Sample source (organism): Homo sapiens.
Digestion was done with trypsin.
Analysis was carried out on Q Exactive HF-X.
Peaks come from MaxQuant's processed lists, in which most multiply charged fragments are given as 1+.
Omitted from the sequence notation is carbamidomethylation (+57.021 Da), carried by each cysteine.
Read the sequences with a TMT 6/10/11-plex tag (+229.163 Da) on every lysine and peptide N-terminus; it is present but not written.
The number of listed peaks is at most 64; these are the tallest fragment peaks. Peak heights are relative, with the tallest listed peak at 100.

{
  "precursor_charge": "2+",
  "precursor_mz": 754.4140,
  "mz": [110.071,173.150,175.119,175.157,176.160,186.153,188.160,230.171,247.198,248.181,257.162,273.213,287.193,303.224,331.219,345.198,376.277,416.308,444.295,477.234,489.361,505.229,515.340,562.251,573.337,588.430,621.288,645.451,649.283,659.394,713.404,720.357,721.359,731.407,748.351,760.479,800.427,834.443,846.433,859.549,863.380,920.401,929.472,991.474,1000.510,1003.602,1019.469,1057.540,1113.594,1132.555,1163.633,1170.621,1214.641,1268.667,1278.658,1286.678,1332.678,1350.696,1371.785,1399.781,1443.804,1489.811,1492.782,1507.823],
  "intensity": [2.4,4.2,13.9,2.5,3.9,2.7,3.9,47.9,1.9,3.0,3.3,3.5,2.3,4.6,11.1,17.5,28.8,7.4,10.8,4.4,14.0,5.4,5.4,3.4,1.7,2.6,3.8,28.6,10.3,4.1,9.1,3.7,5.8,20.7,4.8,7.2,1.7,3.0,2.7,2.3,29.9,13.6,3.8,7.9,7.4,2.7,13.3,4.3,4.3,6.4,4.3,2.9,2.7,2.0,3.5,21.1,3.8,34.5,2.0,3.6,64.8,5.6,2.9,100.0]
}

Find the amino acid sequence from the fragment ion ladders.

In neutral form, the 2+ precursor at m/z 754.4140 has a mass of 1506.813 Da.

The y ladder begins at 19.018 (water plus a proton) and is read from the C-terminus:
y1 376.277: +357.259 = K(+229.16)
y2 489.361: +113.084 = L/I
y3 588.430: +99.069 = V
y4 645.451: +57.021 = G
y5 760.479: +115.028 = D
y6 859.549: +99.070 = V
y8 1003.602: +144.053 = a mass that would fit G + S
y9 1163.633: +160.031 = C(+57.02)
Taking the last y ion from MH+ leaves 344.19 = D with the terminal +229.16

b series, reading in from the N-terminus, initial value a proton (1.007):
b1 345.198: +344.191 = D with the terminal +229.16
b2 505.229: +160.031 = C(+57.02)
b3 562.251: +57.022 = G
b4 649.283: +87.032 = S
b5 748.351: +99.068 = V
b6 863.380: +115.029 = D
b7 920.401: +57.021 = G
b8 1019.469: +99.068 = V
b9 1132.555: +113.086 = L/I
The gap from the last b ion to the whole peptide (MH+, less water) is 357.26, which corresponds to K(+229.16)

Spectrum assigned to DCGSVDGVIK (calc. 1506.812 Da). These steps cannot tell L from I.

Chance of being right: 99%
Ions assigned: 230.17 -> intact tag; 345.20 -> b1; 376.28 -> y1; 477.23 -> a2; 489.36 -> y2; 505.23 -> b2; 562.25 -> b3; 588.43 -> y3; 621.29 -> a4; 645.45 -> y4; 649.28 -> b4; 720.36 -> a5; 748.35 -> b5; 760.48 -> y5; 859.55 -> y6; 863.38 -> b6; 920.40 -> b7; 991.47 -> a8; 1003.60 -> y8; 1019.47 -> b8; 1132.56 -> b9; 1163.63 -> y9; 1507.82 -> p